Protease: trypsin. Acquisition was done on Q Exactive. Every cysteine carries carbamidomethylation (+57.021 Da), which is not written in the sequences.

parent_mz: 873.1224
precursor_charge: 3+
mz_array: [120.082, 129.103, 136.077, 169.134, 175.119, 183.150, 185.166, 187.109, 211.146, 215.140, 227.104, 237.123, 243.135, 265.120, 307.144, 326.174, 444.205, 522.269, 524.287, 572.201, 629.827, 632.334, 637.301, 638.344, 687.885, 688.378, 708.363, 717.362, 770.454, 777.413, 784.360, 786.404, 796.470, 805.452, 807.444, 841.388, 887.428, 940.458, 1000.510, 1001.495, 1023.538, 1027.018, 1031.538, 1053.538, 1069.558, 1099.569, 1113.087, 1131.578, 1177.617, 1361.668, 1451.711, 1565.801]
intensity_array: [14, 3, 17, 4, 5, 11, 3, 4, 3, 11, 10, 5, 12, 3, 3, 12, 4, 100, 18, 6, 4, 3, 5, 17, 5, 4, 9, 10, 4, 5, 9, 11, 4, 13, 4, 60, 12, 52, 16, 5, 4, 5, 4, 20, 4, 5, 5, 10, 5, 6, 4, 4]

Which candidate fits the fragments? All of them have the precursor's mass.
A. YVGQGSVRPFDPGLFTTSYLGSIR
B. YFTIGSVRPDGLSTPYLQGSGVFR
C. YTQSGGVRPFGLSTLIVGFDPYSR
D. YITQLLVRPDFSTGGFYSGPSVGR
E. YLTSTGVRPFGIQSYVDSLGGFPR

C, i.e. YTQSGGVRPFGLSTLIVGFDPYSR.

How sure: secure, 99%
Explained peaks:
| m/z | ion |
|---|---|
| 120.082 | imm F |
| 136.077 | imm Y |
| 175.119 | y1 |
| 215.140 | int. TL |
| 237.123 | a2 |
| 265.120 | b2 |
| 522.269 | y4 |
| 632.334 | b12++ |
| 637.301 | y5 |
| 717.362 | b14-H2O++ |
| 784.360 | y6 |
| 841.388 | y7 |
| 940.458 | y8 |
| 1053.538 | y9 |
| 1069.558 | y20++ |
| 1113.087 | y21++ |
| 1451.711 | b14 |